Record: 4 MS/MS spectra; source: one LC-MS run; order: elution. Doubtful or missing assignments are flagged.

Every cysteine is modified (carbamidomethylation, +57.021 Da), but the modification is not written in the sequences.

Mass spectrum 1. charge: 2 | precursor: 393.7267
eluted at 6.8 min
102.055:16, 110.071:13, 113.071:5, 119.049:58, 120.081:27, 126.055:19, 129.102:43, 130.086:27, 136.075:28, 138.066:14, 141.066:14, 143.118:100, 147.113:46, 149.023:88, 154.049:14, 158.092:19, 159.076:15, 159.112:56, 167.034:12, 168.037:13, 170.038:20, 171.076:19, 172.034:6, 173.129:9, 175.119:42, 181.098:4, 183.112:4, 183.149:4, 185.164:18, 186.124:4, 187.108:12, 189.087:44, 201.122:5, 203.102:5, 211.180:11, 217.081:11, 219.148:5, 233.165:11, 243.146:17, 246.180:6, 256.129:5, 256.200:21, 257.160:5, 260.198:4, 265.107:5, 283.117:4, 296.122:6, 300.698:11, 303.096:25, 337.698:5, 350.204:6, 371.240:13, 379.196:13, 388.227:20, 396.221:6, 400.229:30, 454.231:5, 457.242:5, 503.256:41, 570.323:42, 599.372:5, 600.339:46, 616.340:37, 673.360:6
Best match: LGIDNVR (low) or IGIDNVR (low)
The sequence fits with Ile and with Leu.
Precursor neutral mass: 785.439 Da
Ion assignments (top candidate): 143.118 is a2 | 158.092 is y1-17 | 175.119 is y1 | 256.200 is a3 | 257.160 is y2-17 | 388.227 is y3 | 503.256 is y4 | 616.340 is y5 | 673.360 is y6

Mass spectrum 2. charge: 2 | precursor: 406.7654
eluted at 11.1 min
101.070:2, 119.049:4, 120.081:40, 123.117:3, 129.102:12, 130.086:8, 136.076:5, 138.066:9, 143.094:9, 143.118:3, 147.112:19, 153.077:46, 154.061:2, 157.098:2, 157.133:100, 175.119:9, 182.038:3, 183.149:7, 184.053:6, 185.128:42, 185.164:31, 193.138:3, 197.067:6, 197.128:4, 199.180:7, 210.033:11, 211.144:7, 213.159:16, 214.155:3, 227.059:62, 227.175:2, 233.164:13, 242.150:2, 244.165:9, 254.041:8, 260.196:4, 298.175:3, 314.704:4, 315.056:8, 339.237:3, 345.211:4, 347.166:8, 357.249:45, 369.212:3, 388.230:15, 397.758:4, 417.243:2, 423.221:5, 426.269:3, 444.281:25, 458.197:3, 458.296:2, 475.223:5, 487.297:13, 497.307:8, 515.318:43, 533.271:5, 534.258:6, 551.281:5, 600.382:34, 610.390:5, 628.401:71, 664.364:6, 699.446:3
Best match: ALIASPLK (high)
Precursor error: -0.6 ppm
Share of listed intensity explained: 50%
Organism: Dictyostelium discoideum
Precursor neutral mass: 811.516 Da
Ion assignments: 129.102 is y1-18 | 130.086 is y1-17 | 147.112 is y1 | 157.133 is a2 | 183.149 is internal-PL-28 | 185.128 is b2 | 199.180 is internal-LI-28 | 211.144 is internal-PL | 227.175 is internal-LI | 260.196 is y2 | 298.175 is internal-SPL | 314.704 is y6(2+) | 339.237 is y3-18 | 357.249 is y3 | 369.212 is internal-IASP | 397.758 is prec-18(2+) | 426.269 is y4-18 | 444.281 is y4 | 497.307 is y5-18 | 515.318 is y5 | 610.390 is y6-18 | 628.401 is y6

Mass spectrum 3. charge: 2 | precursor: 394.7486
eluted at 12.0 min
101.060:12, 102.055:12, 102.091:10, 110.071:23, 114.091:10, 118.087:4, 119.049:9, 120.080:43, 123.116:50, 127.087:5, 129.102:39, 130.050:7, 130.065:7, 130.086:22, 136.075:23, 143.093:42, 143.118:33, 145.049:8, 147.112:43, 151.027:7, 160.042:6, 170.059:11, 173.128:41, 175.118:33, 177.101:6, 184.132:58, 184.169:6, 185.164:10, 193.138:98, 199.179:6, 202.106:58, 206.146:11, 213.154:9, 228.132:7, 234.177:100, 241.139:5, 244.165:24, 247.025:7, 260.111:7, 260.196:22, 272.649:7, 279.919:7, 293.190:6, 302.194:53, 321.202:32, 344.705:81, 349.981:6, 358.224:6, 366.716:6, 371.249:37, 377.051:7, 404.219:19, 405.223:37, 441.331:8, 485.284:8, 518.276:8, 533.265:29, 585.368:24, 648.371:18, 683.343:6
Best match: unassigned
Precursor neutral mass: 787.483 Da

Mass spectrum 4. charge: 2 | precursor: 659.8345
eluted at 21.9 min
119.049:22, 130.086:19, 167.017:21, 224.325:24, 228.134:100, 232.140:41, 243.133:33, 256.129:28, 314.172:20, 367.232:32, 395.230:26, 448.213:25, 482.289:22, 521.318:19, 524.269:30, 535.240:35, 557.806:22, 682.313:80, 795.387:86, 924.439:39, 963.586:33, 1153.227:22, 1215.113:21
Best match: [Gln->pyro-Glu]-QVALEIFSTDGR (very high)
Precursor error: -1.5 ppm
Share of listed intensity explained: 56%
Organism: Dictyostelium discoideum
Precursor neutral mass: 1317.654 Da
Ion assignments: 232.140 is y2 | 243.133 is internal-LE | 314.172 is internal-ALE | 367.232 is a4 | 395.230 is b4 | 448.213 is y4 | 524.269 is b5 | 535.240 is y5 | 682.313 is y6 | 795.387 is y7 | 924.439 is y8

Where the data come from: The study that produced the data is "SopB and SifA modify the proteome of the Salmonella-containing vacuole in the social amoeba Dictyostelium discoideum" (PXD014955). Species listed for the study: Dictyostelium discoideum and Salmonella enterica subsp. enterica serovar Typhimurium str. 14028S. Digestion of the proteins employed trypsin. The measurements used Q Exactive as the mass spectrometer and HCD for fragmentation.